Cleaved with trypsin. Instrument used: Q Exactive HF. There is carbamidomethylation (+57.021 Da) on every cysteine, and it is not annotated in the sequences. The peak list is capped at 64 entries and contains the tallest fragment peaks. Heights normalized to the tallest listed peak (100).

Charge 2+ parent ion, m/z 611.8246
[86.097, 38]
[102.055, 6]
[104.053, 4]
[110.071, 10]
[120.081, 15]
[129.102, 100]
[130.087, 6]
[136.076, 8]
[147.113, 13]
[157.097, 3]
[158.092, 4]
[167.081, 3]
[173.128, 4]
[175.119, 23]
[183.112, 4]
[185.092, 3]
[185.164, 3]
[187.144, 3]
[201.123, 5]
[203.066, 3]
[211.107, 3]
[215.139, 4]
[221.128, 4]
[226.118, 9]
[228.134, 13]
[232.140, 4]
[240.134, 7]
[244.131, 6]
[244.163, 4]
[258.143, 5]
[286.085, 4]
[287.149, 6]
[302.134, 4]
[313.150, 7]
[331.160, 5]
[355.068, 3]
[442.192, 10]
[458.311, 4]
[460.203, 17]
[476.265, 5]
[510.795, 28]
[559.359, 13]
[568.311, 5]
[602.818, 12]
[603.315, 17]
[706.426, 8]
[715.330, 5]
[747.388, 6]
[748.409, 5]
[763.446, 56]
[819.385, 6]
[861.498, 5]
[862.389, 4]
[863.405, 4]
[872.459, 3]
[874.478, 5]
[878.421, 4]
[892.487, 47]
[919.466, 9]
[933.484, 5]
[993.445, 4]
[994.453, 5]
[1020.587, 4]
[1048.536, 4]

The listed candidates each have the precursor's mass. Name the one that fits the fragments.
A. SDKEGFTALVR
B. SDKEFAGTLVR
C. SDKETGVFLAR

SDKEGFTALVR, candidate A. Matched b and y fragment ions: 13 for A, 10 for B and 10 for C.

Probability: 0.99
Identified fragments: imm. L/I at 86.097, imm. E at 102.055, imm. F at 120.081, y1-NH3 at 158.092, y1 at 175.119, b2 at 203.066, int(KE-H2O) at 240.134, int(DK) at 244.131, int(KE) at 258.143, b3-H2O at 313.150, b3 at 331.160, b4-H2O at 442.192, y4 at 458.311, b4 at 460.203, y9^2 at 510.795, y5 at 559.359, y10^2 at 568.311, p-H2O^2 at 602.818, p-NH3^2 at 603.315, y6 at 706.426, y7 at 763.446, y8-H2O at 874.478, y8 at 892.487, y9 at 1020.587, b10 at 1048.536